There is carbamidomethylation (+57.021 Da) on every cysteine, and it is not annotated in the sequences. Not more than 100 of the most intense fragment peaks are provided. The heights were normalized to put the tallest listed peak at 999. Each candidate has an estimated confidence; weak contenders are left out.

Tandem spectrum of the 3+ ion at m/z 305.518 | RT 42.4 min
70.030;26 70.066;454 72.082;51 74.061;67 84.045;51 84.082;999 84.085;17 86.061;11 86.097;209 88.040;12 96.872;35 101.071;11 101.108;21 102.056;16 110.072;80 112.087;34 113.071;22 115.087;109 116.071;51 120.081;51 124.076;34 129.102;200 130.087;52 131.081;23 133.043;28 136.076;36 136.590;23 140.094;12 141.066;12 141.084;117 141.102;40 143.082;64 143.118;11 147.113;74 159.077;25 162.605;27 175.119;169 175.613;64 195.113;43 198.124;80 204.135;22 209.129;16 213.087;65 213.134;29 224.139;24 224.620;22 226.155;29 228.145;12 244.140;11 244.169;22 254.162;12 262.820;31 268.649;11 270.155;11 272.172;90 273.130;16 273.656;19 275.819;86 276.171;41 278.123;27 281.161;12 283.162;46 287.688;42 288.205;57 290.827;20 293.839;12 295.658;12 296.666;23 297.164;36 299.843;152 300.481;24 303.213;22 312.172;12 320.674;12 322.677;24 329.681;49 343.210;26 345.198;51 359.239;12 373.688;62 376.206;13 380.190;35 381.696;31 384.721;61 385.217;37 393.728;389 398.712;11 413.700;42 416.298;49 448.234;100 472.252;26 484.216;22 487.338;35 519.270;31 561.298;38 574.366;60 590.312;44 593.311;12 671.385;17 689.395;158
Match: KPN(deam)SALRK
Conf.: confident, 99%
Elemental formula: C39H71N13O12 | Calculated mass: 913.5345 Da | Explained intensity: 55% | Bonds covered: 7 of 7
Assignments:
mz,ion
70.066,immonium P
74.061,y1++
84.082,immonium K-NH3
86.097,immonium L/I
101.108,a1
112.087,immonium R-NH3
129.102,y1-H2O
130.087,y1-NH3
147.113,y1
209.129,b2-NH3
226.155,b2
244.169,y4++
262.820,y7+++
287.688,y5++
299.843,precursor-NH3+++
303.213,y2
345.198,y6++
376.206,b7-NH3++
384.721,b7++
385.217,y7-NH3++
393.728,y7++
416.298,y3
487.338,y4
574.366,y5
671.385,y6-H2O
689.395,y6

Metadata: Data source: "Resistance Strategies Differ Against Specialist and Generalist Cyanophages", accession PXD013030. Sample conditions: organism: Synechococcus; treatment: cyanophage infection. The digestion used trypsin. Spectra were recorded on Q Exactive using HCD fragmentation.